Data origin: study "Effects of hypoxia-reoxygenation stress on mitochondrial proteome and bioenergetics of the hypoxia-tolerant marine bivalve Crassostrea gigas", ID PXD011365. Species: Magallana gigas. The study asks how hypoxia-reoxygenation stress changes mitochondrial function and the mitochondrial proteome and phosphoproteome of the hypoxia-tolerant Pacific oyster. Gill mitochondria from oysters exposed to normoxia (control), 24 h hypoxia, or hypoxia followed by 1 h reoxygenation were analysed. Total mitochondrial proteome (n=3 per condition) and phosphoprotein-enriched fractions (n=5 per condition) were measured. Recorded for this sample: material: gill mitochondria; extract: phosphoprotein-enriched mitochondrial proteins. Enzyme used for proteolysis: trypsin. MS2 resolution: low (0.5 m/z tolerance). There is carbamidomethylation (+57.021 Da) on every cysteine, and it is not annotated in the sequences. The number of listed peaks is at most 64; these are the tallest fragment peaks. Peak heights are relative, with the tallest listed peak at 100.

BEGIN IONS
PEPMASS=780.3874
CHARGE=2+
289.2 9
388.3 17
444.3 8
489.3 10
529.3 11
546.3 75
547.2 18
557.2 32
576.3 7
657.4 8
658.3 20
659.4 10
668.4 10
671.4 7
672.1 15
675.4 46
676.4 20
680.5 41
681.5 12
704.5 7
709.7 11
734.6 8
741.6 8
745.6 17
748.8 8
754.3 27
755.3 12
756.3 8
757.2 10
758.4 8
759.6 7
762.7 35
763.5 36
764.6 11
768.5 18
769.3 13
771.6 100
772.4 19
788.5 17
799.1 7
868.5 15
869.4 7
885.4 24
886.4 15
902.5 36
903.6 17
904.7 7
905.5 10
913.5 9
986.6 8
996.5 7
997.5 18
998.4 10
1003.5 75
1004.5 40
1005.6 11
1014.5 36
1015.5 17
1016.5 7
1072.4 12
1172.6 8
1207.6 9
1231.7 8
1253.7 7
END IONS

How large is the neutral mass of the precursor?
Taking the proton mass 1.00728 off the m/z and then multiplying by 2 gives 1558.760 Da.

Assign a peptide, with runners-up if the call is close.
#1 AEQDITNLEGTVNR (prob. 99%)

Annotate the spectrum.
289.2 y2 | 388.3 y3 | 444.3 b4 | 489.3 y4 | 529.3 a5 or y5-NH3 | 546.3 y5 | 547.2 y5+i | 557.2 b5 | 657.4 y6-H2O | 658.3 b6 | 659.4 b6+i | 671.4 y12-H2O^2 | 675.4 y6 | 676.4 y6+i | 680.5 y12^2 | 754.3 b7-H2O | 771.6 prec-H2O^2 | 788.5 y7 | 868.5 b8-NH3 | 869.4 b8-NH3+i | 885.4 b8 | 886.4 b8+i | 902.5 y8 | 903.6 y8+i | 996.5 b9-H2O | 997.5 b9-NH3 | 998.4 b9-NH3+i | 1003.5 y9 | 1004.5 y9+i | 1014.5 b9 | 1015.5 b9+i | 1172.6 b11 | 1231.7 y11 | 1253.7 b12-H2O